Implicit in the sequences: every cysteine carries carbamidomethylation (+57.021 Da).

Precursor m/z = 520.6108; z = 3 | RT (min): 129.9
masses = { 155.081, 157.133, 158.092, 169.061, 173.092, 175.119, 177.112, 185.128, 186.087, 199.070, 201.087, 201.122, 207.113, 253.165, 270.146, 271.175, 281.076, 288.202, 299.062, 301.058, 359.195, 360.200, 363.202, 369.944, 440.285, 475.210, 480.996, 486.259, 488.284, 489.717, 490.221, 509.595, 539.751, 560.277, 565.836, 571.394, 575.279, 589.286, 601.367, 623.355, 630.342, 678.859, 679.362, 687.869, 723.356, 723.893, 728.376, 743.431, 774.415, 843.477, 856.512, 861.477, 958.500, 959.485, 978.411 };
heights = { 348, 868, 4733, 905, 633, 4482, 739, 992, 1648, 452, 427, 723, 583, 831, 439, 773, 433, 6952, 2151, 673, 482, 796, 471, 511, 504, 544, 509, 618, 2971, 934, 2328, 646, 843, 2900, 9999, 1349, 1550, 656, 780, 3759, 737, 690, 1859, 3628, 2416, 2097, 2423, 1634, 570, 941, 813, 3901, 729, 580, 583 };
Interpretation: NAEDLRPYLAEIR 99%
Modified residues: none | Chemical formula: C68H110N20O22 | Calculated monoisotopic mass: 1558.8104 Da | Precursor error: +0.1 ppm | Matched intensity: 59% | Bonds covered: 8 of 12 | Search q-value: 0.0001 | Neutral mass: 1558.811 Da | Residues whose order the peaks leave open: N1-A2, L5-R6, P7-Y8, A10-E11
Matched peaks: 175.119 (y1); 288.202 (y2); 488.284 (y4); 601.367 (y5); 861.477 (y7); 565.836 (y9²⁺); 623.355 (y10²⁺); 687.869 (y11²⁺); 186.087 (b2); 271.175 (y2-NH3); 843.477 (y7-H2O); 678.859 (y11-H2O²⁺); 679.362 (y11-NH3²⁺); 169.061 (b2-NH3); 158.092 (a2); 157.133 (internal LA-CO); 173.092 (internal AE-CO); 185.128 (internal LA); 201.087 (internal AE)

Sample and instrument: Organism(s): Pseudomonas aeruginosa PAO1. Recorded for this sample: material: cells; medium: M9 minimal medium; time: 16 h (mid-log phase). For digestion, trypsin was used. Recorded on Q Exactive.